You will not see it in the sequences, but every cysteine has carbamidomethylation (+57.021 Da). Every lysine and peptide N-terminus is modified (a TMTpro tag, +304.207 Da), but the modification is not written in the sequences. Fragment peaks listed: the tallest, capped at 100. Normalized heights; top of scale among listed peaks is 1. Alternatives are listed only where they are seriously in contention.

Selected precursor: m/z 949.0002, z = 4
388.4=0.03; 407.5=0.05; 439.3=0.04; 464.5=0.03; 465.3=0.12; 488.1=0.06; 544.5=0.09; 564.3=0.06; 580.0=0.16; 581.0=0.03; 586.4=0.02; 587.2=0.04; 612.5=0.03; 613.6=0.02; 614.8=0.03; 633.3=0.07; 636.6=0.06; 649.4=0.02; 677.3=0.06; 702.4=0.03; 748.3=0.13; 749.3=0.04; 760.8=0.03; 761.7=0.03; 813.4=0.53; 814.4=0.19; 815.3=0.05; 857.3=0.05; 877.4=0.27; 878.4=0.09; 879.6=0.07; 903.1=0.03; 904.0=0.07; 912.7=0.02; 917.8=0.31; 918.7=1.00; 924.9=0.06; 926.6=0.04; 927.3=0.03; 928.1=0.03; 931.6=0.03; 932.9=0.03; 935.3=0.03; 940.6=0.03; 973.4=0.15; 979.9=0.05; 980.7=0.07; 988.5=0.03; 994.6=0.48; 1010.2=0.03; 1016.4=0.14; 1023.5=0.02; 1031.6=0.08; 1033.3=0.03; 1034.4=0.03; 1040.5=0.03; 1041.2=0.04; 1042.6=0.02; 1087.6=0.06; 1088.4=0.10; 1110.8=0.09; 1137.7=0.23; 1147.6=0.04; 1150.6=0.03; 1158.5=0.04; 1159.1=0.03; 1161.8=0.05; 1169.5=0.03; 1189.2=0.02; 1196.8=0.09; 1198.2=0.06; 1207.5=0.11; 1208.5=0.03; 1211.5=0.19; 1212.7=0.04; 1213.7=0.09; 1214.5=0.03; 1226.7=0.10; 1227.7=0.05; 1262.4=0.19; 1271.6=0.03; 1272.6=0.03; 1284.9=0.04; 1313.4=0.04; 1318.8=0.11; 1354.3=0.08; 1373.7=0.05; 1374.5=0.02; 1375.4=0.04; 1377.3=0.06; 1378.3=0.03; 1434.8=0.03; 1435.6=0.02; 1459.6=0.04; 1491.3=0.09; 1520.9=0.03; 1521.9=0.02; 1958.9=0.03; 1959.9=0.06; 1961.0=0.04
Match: CPADEPLAIMKPEIVFFGENLPEQFHR
Estimated probability: 0.99
Molecular formula: C161[13C]14H268N38[15N]4O47S2
Theoretical neutral mass: 3791.9665 Da
Precursor error: +1.4 ppm
Protein: NAD-dependent protein deacetylase sirtuin-1 (SIRT1, Q96EB6)
Species: Homo sapiens
Measured neutral mass: 3791.972 Da
Residues the ladder does not order: P2-A3, P6-L7, M10-K11, E13-V15, P22-E23, Q24-R27
Matched peaks: 587.2 y4, 813.4 y6, 926.6 y7, 1040.5 y8, 1169.5 y9, 1226.7 y10, 1373.7 y11, 760.8 y12++, 931.6 y15++, 1958.9 y16, 979.9 y16++, 465.3 b1, 633.3 b3, 748.3 b4, 877.4 b5, 544.5 b7++, 1158.5 b8, 580.0 b8++, 1271.6 b9, 917.8 b11++, 1377.3 b19++, 1023.5 y8-NH3, 749.3 b4 isotope, 814.4 y6 isotope, 878.4 b5 isotope, 1227.7 y10 isotope, 1272.6 b9 isotope, 1374.5 y11 isotope

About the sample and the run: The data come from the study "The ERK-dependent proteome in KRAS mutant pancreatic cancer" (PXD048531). This one is from Homo sapiens. The sample: material: cultured cells; health: pancreatic ductal adenocarcinoma (KRAS mutant); extract: total peptides (global proteome); multiplexed conditions: SCH772984 1 uM vs vehicle (DMSO), 1 h and 24 h; fraction: 8. The protease used was trypsin. The instrument in this experiment was Orbitrap Fusion Lumos; ions were fragmented by CID. Fragments were measured at unit resolution, so match them within 0.5 m/z.